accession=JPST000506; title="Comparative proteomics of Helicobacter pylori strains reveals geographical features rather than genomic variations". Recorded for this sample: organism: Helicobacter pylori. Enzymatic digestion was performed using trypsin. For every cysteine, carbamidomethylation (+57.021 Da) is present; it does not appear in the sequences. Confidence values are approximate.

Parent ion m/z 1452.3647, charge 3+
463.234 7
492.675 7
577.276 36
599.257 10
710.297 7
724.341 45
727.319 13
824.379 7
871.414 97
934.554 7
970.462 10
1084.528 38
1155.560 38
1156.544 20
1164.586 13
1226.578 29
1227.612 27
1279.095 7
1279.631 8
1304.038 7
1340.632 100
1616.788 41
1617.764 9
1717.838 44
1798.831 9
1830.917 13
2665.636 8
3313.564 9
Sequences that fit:
1. VLSTIGSQTNYGTNTNFPNMQQQLTYLNAANVFFNAMNK (confidence 90%)
PTMs: none | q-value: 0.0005 | Precursor neutral mass: 4354.072 Da | Residues the ladder does not order: V1-Y11, G12-F17, P18-Q23, Y26-L27, A36-K39
Peak assignments: {"463.234": "y4", "577.276": "y5", "599.257": "int. PNMQQ", "724.341": "y6", "727.319": "int. PNMQQQ", "871.414": "y7", "970.462": "y8", "1084.528": "y9", "1155.560": "y10", "1164.586": "b11", "1226.578": "y11", "1279.095": "y22²⁺", "1340.632": "y12", "1616.788": "y14", "1717.838": "y15", "1798.831": "b17", "1830.917": "y16"}